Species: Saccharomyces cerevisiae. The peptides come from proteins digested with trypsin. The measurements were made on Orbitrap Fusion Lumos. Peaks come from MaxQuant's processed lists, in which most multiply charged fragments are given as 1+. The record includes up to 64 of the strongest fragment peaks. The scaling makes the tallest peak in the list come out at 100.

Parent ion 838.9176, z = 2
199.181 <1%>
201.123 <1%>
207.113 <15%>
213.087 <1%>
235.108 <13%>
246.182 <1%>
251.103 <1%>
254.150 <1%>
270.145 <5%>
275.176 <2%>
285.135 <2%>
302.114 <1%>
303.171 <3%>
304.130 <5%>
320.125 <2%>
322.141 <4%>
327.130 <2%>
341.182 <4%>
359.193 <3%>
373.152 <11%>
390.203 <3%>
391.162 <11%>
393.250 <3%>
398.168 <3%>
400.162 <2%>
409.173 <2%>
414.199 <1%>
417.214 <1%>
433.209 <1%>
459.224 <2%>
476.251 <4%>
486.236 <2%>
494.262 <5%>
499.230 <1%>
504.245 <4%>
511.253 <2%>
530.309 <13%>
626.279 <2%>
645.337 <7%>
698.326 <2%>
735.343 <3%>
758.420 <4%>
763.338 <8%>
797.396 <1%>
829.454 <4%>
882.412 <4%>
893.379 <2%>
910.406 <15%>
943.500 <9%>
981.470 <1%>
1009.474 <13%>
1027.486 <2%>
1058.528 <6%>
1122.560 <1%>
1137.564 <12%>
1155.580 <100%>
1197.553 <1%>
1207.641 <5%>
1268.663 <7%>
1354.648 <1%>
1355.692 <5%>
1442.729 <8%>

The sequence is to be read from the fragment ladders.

Neutral precursor mass: 1675.821 Da, from m/z 838.9176 at charge 2+.

Series: y; read from: C-terminus; start: water plus a proton (19.018):
y2 246.182: +227.164 = a gap (could be K + V, in either order)
y3 393.250: +147.068 = F
y4 530.309: +137.059 = H
y5 645.337: +115.028 = D
y6 758.420: +113.083 = L/I
y7 829.454: +71.034 = A
y8 943.500: +114.046 = N
y9 1058.528: +115.028 = D
y10 1155.580: +97.052 = P
y11 1268.663: +113.083 = L/I
y12 1355.692: +87.029 = S
y13 1442.729: +87.037 = S
From the final y ion to the full peptide (MH+): 234.10 = a gap (could be A + Y, or F + S, or H + P, in either order)

b ladder from the N-terminus, baseline proton = 1.007:
b2 235.108: +234.101 = a gap (could be A + Y, or F + S, or H + P, in either order)
b3 322.141: +87.033 = S
b4 409.173: +87.032 = S

From these steps alone: [234.101 Da]SSLPDNALDHF[227.164 Da]. L = Leu or Ile.

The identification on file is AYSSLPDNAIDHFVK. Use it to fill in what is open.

234.101: AY, 234.100 by calculation
227.164: VK, 227.163 by calculation
The peptide's calculated mass is 1675.821 Da.

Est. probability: 99%
Assignments: 246.182 = y2; 393.250 = y3; 530.309 = y4; 645.337 = y5; 758.420 = y6; 829.454 = y7; 943.500 = y8; 1058.528 = y9; 1155.580 = y10; 1268.663 = y11; 1355.692 = y12; 1442.729 = y13; 235.108 = b2; 322.141 = b3; 409.173 = b4; 1137.564 = y10-H2O; 304.130 = b3-H2O; 391.162 = b4-H2O; 504.245 = b5-H2O; 207.113 = a2; 201.123 = internal SL; 213.087 = internal PD; 251.103 = internal YS; 285.135 = internal HF; 327.130 = internal PDN; 398.168 = internal PDNA; 400.162 = internal DHF; 414.199 = internal DNAI; 499.230 = internal DHFV; 511.253 = internal PDNAI; 626.279 = internal PDNAID